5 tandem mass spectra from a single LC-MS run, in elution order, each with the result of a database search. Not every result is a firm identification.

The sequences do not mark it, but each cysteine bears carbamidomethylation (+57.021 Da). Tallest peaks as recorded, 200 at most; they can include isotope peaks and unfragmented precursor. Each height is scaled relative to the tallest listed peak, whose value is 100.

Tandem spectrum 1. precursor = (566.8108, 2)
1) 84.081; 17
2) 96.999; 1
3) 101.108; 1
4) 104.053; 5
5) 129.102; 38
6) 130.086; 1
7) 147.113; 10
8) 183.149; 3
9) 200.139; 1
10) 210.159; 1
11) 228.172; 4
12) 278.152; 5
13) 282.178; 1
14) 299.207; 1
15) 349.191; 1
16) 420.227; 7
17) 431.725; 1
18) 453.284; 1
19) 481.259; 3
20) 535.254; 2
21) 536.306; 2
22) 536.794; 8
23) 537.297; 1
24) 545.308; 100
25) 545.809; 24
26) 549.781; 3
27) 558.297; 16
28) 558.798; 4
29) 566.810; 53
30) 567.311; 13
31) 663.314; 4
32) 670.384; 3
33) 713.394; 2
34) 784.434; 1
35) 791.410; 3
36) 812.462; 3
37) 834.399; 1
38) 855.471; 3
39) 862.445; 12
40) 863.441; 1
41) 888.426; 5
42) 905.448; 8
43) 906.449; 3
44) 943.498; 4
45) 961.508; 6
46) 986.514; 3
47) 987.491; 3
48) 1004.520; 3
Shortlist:
1. KVAK(carb)QDAAMK - 70%
2. K(carb)VAKQDAAMK - 10%
Fragment annotation under the best match: parent²⁺ at 566.810 | y1-H2O at 129.102 | Imm-K-NH3 at 84.081 | parent-NH3²⁺ at 558.297 | parent²⁺ 13C at 567.311 | y1 at 147.113 | y8 at 905.448 | y4 at 420.227 | y2 at 278.152 | Imm-M at 104.053 | y8-NH3 at 888.426 | b2 at 228.172 | parent-NH3²⁺ 13C at 558.798 | y6 at 663.314 | b8 at 855.471 | y9-NH3 at 987.491 | y9 at 1004.520 | b9 at 986.514 | y8 13C at 906.449 | b6 at 713.394 | y5 at 535.254 | y1-NH3 at 130.086 | a1 at 101.108 | y3 at 349.191 | b7 at 784.434 | b3 at 299.207 | b4-NH3 at 453.284 | b3-NH3 at 282.178 | b2-H2O at 210.159

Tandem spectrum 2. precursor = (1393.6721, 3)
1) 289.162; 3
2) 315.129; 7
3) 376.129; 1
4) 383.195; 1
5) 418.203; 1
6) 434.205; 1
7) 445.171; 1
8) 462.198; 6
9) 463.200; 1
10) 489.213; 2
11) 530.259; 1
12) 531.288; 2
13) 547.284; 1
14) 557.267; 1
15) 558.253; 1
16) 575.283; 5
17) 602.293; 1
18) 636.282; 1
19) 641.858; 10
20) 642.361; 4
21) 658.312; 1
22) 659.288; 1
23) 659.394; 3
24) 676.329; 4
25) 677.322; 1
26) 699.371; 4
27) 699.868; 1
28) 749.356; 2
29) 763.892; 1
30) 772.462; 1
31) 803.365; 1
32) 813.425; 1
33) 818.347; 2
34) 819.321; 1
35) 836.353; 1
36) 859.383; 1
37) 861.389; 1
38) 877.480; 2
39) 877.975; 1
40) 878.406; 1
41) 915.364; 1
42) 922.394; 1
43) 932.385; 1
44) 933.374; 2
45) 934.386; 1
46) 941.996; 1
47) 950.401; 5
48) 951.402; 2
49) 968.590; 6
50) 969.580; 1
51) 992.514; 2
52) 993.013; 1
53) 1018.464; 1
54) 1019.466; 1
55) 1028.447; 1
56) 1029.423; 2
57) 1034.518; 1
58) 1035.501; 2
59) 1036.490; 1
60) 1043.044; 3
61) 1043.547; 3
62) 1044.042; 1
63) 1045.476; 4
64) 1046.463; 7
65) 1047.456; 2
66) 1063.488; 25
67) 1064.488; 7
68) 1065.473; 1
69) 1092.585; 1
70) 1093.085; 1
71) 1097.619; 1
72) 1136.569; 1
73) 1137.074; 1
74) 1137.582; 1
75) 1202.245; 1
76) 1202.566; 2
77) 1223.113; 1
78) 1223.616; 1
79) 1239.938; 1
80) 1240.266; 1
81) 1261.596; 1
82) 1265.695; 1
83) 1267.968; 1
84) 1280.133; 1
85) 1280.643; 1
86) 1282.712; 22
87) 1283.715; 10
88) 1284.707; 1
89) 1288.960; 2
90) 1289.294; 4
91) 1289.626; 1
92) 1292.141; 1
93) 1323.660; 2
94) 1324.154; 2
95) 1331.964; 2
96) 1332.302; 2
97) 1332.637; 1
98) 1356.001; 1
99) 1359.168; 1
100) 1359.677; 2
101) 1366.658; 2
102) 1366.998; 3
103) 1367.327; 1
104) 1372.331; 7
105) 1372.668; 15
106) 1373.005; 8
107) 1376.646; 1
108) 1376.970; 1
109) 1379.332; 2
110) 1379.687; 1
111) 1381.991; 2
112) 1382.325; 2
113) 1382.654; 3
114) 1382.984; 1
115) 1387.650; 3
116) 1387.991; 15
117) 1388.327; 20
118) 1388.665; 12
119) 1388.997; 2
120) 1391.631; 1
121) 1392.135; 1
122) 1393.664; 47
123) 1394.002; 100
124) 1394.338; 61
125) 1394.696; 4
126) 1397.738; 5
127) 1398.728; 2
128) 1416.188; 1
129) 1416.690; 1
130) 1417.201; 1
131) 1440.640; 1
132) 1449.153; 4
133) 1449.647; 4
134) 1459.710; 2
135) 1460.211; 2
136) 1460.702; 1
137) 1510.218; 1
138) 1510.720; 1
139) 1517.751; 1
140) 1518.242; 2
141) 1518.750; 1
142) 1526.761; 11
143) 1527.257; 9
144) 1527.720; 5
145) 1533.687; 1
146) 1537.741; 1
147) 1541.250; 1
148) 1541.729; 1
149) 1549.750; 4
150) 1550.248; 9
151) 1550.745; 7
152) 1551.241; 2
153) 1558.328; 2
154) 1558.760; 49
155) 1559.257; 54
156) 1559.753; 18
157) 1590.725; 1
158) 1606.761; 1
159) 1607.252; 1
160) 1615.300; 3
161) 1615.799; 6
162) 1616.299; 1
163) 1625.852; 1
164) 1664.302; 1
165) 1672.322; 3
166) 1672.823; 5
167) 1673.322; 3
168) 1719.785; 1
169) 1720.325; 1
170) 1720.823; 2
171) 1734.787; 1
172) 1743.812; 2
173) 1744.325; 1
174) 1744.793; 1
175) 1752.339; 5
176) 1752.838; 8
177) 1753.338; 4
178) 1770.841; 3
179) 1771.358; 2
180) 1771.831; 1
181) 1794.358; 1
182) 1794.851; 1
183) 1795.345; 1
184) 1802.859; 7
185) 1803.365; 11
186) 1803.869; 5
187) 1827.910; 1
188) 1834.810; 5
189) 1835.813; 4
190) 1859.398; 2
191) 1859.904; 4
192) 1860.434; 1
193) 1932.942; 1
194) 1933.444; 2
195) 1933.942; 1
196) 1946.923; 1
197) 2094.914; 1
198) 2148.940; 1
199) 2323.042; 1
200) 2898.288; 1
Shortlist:
1. NAEFLTCNIPTSNASNNM(ox)VTTEKVEN(deam)GQEPVIKLENR - 99%
Explained intensity: 87%; Residues whose order the peaks leave open: N1-E3, N17-M18, G27-Q28, P30-V31, I32-K33, N36-R37
Fragment annotation: parent³⁺ 13C at 1394.002 | parent³⁺ 13C2 at 1394.338 | y28²⁺ 13C at 1559.257 | y28²⁺ at 1558.760 | parent³⁺ at 1393.664 | b9 at 1063.488 | y11 at 1282.712 | parent-NH3³⁺ 13C at 1388.327 | y28²⁺ 13C2 at 1559.753 | parent-CH4SO³⁺ 13C at 1372.668 | parent-NH3³⁺ at 1387.991 | parent-NH3³⁺ 13C2 at 1388.665 | y13 at 1526.761 | y32²⁺ 13C at 1803.365 | y11²⁺ at 641.858 | y11 13C at 1283.715 | y28-NH3²⁺ at 1550.248 | parent-CH4SO³⁺ 13C2 at 1373.005 | y31²⁺ 13C at 1752.838 | b9 13C at 1064.488 | b9-NH3 at 1046.463 | y28-NH3²⁺ 13C at 1550.745 | y32²⁺ at 1802.859 | parent-CH4SO³⁺ at 1372.331 | b3 at 315.129 | y8 at 968.590 | b4 at 462.198 | y29²⁺ 13C at 1615.799 | y31²⁺ at 1752.339 | y32²⁺ 13C2 at 1803.869 | b5 at 575.283 | y30²⁺ 13C at 1672.823 | b8 at 950.401 | y12 at 1397.738 | y28-H2O²⁺ at 1549.750 | y33²⁺ 13C at 1859.904 | b6 at 676.329 | b26²⁺ 13C at 1449.647 | b26²⁺ at 1449.153 | y11²⁺ 13C at 642.361 | y12²⁺ at 699.371 | y31²⁺ 13C2 at 1753.338 | b9-H2O at 1045.476 | y34³⁺ 13C at 1289.294 | y30²⁺ at 1672.322 | y29²⁺ at 1615.300 | y2 at 289.162 | parent-H2O³⁺ at 1387.650 | y30²⁺ 13C2 at 1673.322 | y18²⁺ 13C at 1043.547 | y18²⁺ at 1043.044 | b8-NH3 at 933.374 | y33²⁺ at 1859.398 | y24²⁺ 13C at 1359.677 | y28-NH3²⁺ 13C2 at 1551.241 | y26²⁺ at 1459.710 | y4 at 531.288 | y15²⁺ at 877.480 | y34³⁺ at 1288.960 | parent-NH3³⁺ 13C3 at 1388.997 | y34²⁺ 13C at 1933.444 | b7-H2O at 818.347 | internal LTCN at 489.213 | y17²⁺ at 992.514 | y23²⁺ at 1323.660 | y26²⁺ 13C at 1460.211 | b8 13C at 951.402 | y23²⁺ 13C at 1324.154 | y31-NH3²⁺ at 1743.812 | y32-NH3²⁺ 13C at 1794.851 | y31-NH3²⁺ 13C at 1744.325 | y6 at 772.462 | y29²⁺ 13C2 at 1616.299 | b6-H2O at 658.312 | b5-NH3 at 558.253 | y15²⁺ 13C at 877.975 | y25²⁺ 13C at 1416.690 | y12²⁺ 13C at 699.868 | b14 at 1533.687 | y3 at 418.203 | a5 at 547.284 | b8-H2O at 932.385 | y22²⁺ at 1280.133 | y16²⁺ at 941.996 | y34²⁺ 13C2 at 1933.942 | y21²⁺ 13C at 1223.616 | y27²⁺ at 1510.218 | b4 13C at 463.200 | y24²⁺ at 1359.168 | y17²⁺ 13C at 993.013 | y34³⁺ 13C2 at 1289.626 | y32-NH3²⁺ at 1794.358 | y22²⁺ 13C at 1280.643 | y26²⁺ 13C2 at 1460.702 | y34²⁺ at 1932.942 | y32-NH3²⁺ 13C2 at 1795.345 | b7 at 836.353 | b4-NH3 at 445.171 | y13²⁺ at 763.892 | y14²⁺ at 813.425 | b19 at 2094.914 | b26-NH3²⁺ at 1440.640 | internal TCN at 376.129 | y25²⁺ at 1416.188 | y19²⁺ at 1092.585 | y11 13C2 at 1284.707 | b25²⁺ at 1391.631 | y14 at 1625.852 | y18-NH3²⁺ at 1034.518 | y25²⁺ 13C2 at 1417.201 | b25²⁺ 13C at 1392.135 | y27²⁺ 13C at 1510.720 | y21²⁺ at 1223.113 | b16 at 1734.787 | b11 at 1261.596 | b7-NH3 at 819.321 | y11-NH3 at 1265.695 | a4 at 434.205 | y9 at 1097.619 | y18²⁺ 13C2 at 1044.042 | y19²⁺ 13C at 1093.085 | b5-H2O at 557.267

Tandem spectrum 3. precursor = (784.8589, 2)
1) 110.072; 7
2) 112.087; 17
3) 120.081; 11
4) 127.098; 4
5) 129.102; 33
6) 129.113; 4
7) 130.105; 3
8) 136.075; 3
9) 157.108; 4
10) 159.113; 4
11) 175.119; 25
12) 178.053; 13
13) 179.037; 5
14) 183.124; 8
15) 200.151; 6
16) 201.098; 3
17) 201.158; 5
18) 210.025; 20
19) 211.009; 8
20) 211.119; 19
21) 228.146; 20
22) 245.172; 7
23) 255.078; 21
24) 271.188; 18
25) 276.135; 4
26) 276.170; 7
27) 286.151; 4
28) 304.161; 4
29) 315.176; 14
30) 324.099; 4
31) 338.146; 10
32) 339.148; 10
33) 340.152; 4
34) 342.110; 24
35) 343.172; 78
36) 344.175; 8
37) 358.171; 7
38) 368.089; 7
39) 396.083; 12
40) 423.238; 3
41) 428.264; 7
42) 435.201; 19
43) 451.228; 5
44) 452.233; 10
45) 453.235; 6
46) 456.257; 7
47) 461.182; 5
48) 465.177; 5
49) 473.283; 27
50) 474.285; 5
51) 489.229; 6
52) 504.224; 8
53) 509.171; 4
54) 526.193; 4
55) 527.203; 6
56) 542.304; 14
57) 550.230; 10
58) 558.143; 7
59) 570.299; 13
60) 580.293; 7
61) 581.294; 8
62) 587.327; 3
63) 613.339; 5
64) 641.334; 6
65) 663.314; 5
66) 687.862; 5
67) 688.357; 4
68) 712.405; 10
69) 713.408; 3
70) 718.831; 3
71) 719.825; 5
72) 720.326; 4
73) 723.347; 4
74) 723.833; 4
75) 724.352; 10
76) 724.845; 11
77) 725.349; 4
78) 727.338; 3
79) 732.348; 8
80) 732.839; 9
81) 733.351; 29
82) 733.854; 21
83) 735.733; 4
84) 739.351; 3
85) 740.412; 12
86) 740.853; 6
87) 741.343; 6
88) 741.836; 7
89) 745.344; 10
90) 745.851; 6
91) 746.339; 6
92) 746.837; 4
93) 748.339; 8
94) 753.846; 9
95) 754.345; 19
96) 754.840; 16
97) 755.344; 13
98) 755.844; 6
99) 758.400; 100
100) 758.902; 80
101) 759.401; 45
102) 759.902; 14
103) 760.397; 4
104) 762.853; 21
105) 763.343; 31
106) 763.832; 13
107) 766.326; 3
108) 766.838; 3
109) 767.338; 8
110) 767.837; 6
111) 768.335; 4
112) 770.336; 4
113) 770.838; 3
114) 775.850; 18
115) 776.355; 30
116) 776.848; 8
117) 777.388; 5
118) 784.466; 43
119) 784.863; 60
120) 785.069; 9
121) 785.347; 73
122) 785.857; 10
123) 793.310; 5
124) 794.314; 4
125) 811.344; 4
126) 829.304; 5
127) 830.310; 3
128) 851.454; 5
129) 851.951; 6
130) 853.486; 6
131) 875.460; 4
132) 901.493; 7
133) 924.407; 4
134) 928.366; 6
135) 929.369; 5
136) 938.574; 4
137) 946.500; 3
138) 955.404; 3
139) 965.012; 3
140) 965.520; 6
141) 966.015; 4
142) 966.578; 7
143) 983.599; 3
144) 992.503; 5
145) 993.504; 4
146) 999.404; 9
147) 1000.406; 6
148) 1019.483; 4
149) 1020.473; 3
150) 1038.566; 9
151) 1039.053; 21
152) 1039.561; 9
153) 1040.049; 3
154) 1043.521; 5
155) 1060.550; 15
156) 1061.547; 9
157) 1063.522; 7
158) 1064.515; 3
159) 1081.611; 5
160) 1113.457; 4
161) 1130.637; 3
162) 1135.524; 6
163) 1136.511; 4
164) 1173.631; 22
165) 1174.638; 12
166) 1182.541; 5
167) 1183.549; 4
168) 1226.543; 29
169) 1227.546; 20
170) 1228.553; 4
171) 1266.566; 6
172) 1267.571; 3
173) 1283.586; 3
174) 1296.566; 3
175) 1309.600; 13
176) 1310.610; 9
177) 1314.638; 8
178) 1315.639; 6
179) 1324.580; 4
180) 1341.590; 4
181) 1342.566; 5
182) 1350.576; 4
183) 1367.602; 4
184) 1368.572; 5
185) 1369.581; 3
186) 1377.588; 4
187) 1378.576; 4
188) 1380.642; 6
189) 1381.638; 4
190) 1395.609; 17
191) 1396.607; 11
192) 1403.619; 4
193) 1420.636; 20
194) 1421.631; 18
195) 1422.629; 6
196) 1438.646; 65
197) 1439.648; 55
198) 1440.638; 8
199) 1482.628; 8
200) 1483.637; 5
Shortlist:
1. ARDINAVLIDMER, carrying an iron(III) ion in place of three protons (+52.911 Da) at an undetermined site - 90%
Fragment annotation: b3 at 343.172 | parent-NH3²⁺ at 776.355 | y10 at 1226.543 | y1 at 175.119 | y10 13C at 1227.546 | b2 at 228.146 | y3 at 435.201 | b2-NH3 at 211.119 | parent-H2O²⁺ at 775.850 | Imm-R-NH3 at 112.087 | a5 at 542.304 | a3 at 315.176 | b5 at 570.299 | b7 at 740.412 | a7 at 712.405 | y8 at 999.404 | b3 13C at 344.175 | b4 at 456.257 | b9 at 966.578 | a4 at 428.264 | b6 at 641.334 | y7 at 928.366 | b8 at 853.486 | y8 13C at 1000.406 | a2 at 200.151 | a6 at 613.339 | y6 at 829.304 | y7 13C at 929.369 | y2 at 304.161 | y10 13C2 at 1228.553 | b12-NH3 at 1377.588 | Imm-R at 129.113 | a9 at 938.574 | y2-H2O at 286.151 | y1-H2O at 157.108 | y9 at 1113.457 | y11 at 1341.590 | y6 13C at 830.310 | a7 13C at 713.408

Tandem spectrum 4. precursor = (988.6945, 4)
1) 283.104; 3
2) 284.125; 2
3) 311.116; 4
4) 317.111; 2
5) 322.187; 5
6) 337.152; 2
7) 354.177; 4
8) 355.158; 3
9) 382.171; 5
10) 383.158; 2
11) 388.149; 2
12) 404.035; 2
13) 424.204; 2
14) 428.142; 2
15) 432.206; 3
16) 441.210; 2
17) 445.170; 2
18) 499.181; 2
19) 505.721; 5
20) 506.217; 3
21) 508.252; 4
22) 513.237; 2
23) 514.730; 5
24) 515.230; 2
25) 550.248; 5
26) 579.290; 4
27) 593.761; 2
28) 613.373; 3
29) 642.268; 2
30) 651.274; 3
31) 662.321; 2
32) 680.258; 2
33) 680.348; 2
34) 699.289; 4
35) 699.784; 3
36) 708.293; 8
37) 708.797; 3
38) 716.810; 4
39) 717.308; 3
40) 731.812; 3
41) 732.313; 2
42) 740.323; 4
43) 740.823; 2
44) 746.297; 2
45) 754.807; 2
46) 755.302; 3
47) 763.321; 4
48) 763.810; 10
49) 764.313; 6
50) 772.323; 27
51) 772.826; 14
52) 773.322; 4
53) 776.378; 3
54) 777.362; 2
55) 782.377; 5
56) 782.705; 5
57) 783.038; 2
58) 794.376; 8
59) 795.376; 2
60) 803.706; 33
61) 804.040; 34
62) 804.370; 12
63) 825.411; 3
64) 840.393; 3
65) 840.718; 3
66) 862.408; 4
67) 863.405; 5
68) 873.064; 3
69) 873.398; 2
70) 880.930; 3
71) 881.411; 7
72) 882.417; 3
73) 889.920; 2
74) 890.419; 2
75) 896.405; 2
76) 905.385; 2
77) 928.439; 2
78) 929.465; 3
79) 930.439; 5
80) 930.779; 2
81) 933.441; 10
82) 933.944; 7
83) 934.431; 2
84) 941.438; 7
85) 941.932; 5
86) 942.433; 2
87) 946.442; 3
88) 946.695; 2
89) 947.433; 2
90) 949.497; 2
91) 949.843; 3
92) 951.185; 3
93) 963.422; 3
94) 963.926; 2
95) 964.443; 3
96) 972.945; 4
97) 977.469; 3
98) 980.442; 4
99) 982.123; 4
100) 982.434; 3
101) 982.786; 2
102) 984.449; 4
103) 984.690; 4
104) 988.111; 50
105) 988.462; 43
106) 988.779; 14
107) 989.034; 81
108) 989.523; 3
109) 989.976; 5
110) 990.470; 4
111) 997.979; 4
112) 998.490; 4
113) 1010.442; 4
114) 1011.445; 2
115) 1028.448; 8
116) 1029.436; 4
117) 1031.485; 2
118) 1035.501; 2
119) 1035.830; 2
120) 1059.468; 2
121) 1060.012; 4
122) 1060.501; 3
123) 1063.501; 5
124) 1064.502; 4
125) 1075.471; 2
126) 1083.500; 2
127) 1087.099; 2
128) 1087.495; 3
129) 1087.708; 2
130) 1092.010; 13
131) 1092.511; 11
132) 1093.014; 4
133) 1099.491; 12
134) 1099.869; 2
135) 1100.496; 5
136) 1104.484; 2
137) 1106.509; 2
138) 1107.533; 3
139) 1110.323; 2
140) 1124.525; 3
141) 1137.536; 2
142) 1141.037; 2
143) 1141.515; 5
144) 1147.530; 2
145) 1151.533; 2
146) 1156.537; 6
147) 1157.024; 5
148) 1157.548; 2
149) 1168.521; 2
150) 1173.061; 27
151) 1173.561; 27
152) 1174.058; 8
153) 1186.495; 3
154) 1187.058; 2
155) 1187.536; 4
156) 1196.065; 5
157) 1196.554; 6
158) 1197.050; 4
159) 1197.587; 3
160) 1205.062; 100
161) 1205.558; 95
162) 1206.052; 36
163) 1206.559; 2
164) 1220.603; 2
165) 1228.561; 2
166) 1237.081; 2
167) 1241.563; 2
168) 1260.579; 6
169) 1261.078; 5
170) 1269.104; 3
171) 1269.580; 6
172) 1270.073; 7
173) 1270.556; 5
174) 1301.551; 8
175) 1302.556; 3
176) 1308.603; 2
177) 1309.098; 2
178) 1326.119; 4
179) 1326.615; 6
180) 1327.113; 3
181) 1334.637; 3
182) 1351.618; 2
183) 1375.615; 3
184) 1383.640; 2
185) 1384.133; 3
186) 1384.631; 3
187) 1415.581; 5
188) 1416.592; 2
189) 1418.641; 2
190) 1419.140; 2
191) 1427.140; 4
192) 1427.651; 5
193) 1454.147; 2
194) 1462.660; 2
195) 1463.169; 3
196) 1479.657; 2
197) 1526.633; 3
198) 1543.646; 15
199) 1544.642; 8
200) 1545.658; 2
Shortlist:
1. ALHGEATNSM(ox)ASDNQPEGMISESLDNLESM(diox)MPNKVR - 45%
2. ALHGEATNSM(ox)ASDNQPEGMISESLDNLESMM(diox)PNKVR - 45%
Fragment annotation under the best match: y21²⁺ at 1205.062 | y21²⁺ 13C at 1205.558 | y21²⁺ 13C2 at 1206.052 | y21³⁺ 13C at 804.040 | y21³⁺ at 803.706 | b15²⁺ at 772.323 | b15 at 1543.646 | b15²⁺ 13C at 772.826 | y19²⁺ at 1092.010 | b11 at 1099.491 | y21³⁺ 13C2 at 804.370 | y19²⁺ 13C at 1092.511 | b15-NH3²⁺ at 763.810 | b10 at 1028.448 | b15 13C at 1544.642 | b13 at 1301.551 | b8 at 794.376 | b14²⁺ at 708.293 | b9 at 881.411 | y16²⁺ at 941.438 | y23²⁺ 13C at 1326.615 | y20²⁺ at 1156.537 | b15-NH3²⁺ 13C at 764.313 | y22-NH3²⁺ at 1260.579 | b3 at 322.187 | y18²⁺ at 1063.501 | y22-NH3²⁺ 13C at 1261.078 | y21-H2O²⁺ at 1196.065 | y16²⁺ 13C at 941.932 | b10-H2O²⁺ at 505.721 | y25²⁺ 13C at 1427.651 | b9-H2O at 863.405 | b10²⁺ at 514.730 | b11 13C at 1100.496 | b14 at 1415.581 | b11²⁺ at 550.248 | b6 at 579.290 | y17²⁺ at 997.979 | y25²⁺ at 1427.140 | y19²⁺ 13C2 at 1093.014 | b5 at 508.252 | b15-H2O²⁺ at 763.321 | b14-H2O²⁺ at 699.289 | y23²⁺ at 1326.119 | b15²⁺ 13C2 at 773.322 | parent-NH3⁴⁺ at 984.449 | b10-H2O at 1010.442 | b13 13C at 1302.556 | b14²⁺ 13C at 708.797 | b8-H2O at 776.378 | y22²⁺ at 1269.104 | b14-H2O²⁺ 13C at 699.784 | b10-NH3²⁺ at 506.217 | y8-NH3 at 977.469 | b9-H2O²⁺ at 432.206 | y23²⁺ 13C2 at 1327.113 | y24²⁺ 13C2 at 1384.631 | y5 at 613.373 | y26²⁺ 13C at 1463.169 | y24²⁺ 13C at 1384.133 | b13²⁺ at 651.274 | b10-CH4SO at 964.443 | b15-NH3 at 1526.633 | b9 13C at 882.417 | y21²⁺ 13C3 at 1206.559 | b28²⁺ at 1479.657 | y16²⁺ 13C2 at 942.433 | y20-H2O²⁺ at 1147.530 | y26²⁺ at 1462.660 | internal PEG at 284.125 | y19-NH3²⁺ at 1083.500 | y24²⁺ at 1383.640 | internal SDNQ at 445.170 | b15 13C2 at 1545.658 | b12²⁺ at 593.761 | b8 13C at 795.376 | internal ASDN at 388.149 | y9-NH3 at 1106.509 | b7 at 680.348 | b10-H2O 13C at 1011.445 | b7-H2O at 662.321 | b14 13C at 1416.592 | b12-H2O at 1168.521 | b18-NH3²⁺ at 905.385 | y25-NH3²⁺ 13C at 1419.140 | y26-NH3²⁺ at 1454.147 | b9²⁺ at 441.210 | b10²⁺ 13C at 515.230 | b13-H2O²⁺ at 642.268 | internal SDN at 317.111 | y25-NH3²⁺ at 1418.641 | b8-NH3 at 777.362

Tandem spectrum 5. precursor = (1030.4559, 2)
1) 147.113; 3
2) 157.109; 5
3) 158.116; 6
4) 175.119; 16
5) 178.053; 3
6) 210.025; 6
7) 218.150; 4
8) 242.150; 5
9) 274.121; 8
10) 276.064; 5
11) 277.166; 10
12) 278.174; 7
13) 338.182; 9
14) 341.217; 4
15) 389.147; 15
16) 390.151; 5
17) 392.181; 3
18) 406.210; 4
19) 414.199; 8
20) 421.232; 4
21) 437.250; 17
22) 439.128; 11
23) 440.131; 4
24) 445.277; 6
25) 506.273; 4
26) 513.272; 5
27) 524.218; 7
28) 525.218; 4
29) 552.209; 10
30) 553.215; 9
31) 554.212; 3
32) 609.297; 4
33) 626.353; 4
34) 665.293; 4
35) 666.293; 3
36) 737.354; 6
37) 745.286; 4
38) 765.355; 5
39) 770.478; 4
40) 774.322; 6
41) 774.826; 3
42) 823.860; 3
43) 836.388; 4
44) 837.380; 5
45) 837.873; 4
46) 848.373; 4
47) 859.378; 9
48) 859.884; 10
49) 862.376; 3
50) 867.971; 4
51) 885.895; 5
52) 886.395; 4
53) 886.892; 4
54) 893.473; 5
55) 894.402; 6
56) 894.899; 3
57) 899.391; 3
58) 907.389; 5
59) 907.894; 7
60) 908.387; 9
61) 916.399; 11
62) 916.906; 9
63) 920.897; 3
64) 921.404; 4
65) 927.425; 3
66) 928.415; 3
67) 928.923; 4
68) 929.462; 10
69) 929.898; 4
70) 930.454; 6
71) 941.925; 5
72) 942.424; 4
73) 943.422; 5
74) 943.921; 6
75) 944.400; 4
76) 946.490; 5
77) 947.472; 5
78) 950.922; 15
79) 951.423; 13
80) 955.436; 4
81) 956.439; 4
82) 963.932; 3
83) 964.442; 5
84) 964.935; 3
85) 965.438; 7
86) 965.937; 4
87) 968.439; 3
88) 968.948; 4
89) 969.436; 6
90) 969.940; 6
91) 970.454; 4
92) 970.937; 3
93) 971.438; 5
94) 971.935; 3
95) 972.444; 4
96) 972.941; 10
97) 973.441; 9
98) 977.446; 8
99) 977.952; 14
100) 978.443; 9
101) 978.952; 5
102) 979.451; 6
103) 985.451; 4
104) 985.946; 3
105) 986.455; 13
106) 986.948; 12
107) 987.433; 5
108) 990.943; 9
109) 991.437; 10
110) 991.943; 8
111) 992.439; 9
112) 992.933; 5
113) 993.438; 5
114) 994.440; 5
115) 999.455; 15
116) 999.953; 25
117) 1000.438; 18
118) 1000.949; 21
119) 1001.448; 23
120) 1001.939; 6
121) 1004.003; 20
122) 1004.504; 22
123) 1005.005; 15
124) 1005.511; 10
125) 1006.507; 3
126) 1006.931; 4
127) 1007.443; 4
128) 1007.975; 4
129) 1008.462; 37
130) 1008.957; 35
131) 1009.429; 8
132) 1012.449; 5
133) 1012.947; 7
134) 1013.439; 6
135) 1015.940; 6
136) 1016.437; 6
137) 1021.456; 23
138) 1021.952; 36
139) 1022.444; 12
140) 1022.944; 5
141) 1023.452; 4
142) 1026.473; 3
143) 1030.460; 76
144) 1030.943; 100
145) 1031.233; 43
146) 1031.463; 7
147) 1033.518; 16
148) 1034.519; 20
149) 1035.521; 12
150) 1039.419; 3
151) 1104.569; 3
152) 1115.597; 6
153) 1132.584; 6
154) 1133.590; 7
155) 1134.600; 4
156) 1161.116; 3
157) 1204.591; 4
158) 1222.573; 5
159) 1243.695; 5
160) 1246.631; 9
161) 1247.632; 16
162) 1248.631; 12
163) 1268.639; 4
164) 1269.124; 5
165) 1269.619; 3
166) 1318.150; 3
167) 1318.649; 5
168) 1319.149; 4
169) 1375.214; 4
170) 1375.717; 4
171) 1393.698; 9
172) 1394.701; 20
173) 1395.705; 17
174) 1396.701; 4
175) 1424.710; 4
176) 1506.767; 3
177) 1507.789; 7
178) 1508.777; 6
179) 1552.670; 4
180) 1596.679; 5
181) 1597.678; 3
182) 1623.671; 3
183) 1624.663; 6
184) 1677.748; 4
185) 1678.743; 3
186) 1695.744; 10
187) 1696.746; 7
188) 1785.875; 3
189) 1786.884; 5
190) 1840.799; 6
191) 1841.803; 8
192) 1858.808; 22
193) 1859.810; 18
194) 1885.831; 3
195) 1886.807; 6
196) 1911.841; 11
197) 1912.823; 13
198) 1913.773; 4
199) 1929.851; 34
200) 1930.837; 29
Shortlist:
1. DINAVLIDMERQGDVYR + an iron(III) ion in place of three protons (+52.911 Da) (site open) - 90%
Fragment annotation: parent²⁺ at 1030.460 | parent-NH3²⁺ at 1021.952 | parent-H2O²⁺ at 1021.456 | y3 at 437.250 | y1 at 175.119 | y15²⁺ at 916.399 | y16²⁺ at 972.941 | y14²⁺ 13C at 859.884 | y16²⁺ 13C at 973.441 | y15²⁺ 13C at 916.906 | y2 at 338.182 | y14²⁺ at 859.378 | b4 at 414.199 | y15-NH3²⁺ at 907.894 | y6 at 737.354 | y12²⁺ at 774.322 | b14 13C at 1624.663 | b8 at 907.389 | y7 at 893.473 | b5 at 513.272 | y16-NH3²⁺ at 964.442 | y1-H2O at 157.109 | b6 at 626.353 | y5 at 609.297 | y12²⁺ 13C at 774.826 | y16-H2O²⁺ at 963.932 | b14 at 1623.671 | y13²⁺ at 823.860

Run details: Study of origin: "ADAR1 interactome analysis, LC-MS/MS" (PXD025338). Sample origin: Homo sapiens. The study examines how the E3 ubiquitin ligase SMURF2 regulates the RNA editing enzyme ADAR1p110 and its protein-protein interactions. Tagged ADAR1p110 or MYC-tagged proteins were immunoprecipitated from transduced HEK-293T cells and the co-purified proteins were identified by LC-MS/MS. Recorded for this sample: strain: HEK-293T; material: cells. The digesting enzyme was trypsin. Fragmentation was carried out by HCD, with Q Exactive as the instrument.